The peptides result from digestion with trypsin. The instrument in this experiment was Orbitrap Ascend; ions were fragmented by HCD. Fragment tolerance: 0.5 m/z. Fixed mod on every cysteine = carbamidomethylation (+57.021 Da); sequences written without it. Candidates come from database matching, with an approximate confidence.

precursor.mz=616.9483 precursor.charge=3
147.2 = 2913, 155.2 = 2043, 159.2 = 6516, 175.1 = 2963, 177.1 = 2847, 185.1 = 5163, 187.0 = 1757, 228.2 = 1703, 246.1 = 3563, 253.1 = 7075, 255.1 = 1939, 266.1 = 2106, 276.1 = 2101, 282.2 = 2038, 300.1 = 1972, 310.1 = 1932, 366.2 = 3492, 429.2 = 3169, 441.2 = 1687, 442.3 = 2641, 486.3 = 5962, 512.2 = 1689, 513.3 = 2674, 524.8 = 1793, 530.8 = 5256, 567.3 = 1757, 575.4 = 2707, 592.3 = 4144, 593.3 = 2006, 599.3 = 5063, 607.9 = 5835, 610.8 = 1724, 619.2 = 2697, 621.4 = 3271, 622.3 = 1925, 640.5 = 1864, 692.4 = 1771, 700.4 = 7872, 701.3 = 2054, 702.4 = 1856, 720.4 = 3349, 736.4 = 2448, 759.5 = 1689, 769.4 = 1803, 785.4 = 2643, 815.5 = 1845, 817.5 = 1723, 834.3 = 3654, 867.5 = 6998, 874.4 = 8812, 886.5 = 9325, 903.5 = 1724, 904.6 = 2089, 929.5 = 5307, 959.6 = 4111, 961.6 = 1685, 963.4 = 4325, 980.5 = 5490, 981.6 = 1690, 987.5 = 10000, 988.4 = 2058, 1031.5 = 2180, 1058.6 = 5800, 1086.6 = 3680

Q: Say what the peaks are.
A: y1 185.1; y2 300.1; y3 486.3; y4 599.3; y5 700.4; y6 886.5; b2 266.1; b3 429.2; b4 592.3; b6 834.3; b7 963.4; b8^2 575.4; y2-H2O 282.2; imm W 159.2; b4 iso1 593.3; y5 iso1 701.3

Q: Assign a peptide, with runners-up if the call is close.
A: HQYYNQEWTLWDR(+10) (prob. 98%)

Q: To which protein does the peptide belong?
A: Ubiquitin-like modifier-activating enzyme 1 (UBA1, P22314), residues 945 to 957.